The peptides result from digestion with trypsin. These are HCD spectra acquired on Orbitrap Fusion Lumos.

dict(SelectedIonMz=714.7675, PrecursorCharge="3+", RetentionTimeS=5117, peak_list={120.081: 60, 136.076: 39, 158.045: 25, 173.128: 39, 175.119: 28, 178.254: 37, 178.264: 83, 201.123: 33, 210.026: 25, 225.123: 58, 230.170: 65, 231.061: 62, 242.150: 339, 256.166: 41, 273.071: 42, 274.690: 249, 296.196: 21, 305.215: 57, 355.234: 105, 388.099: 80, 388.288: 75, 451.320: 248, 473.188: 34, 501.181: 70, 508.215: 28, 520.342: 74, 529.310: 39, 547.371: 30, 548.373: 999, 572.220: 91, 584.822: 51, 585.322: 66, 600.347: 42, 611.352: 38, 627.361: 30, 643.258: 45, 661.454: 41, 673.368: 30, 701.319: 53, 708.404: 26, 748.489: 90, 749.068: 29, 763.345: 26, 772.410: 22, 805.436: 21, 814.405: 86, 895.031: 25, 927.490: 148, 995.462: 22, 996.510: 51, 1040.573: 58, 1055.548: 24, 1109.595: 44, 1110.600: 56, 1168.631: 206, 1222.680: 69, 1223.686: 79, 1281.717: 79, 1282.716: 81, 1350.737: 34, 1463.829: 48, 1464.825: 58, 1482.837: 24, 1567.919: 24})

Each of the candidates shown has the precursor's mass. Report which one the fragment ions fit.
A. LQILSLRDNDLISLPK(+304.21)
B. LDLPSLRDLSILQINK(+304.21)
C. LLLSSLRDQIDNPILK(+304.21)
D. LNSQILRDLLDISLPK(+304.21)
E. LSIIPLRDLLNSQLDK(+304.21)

(A)

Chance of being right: 0.99
Identified fragments:
548.373 → y2+
242.150 → b2+
274.690 → y2++
451.320 → y1+
1168.631 → b10+
355.234 → b3+
748.489 → y4+
1282.716 → b11+ iso1
1281.717 → b11+
585.322 → b10++ iso1
225.123 → b2-NH3+
1464.825 → b13-H2O+ iso1
305.215 → tag ion
584.822 → b10++
1463.829 → b13-H2O+
661.454 → y3+
173.128 → internal-LS-CO
201.123 → internal-LS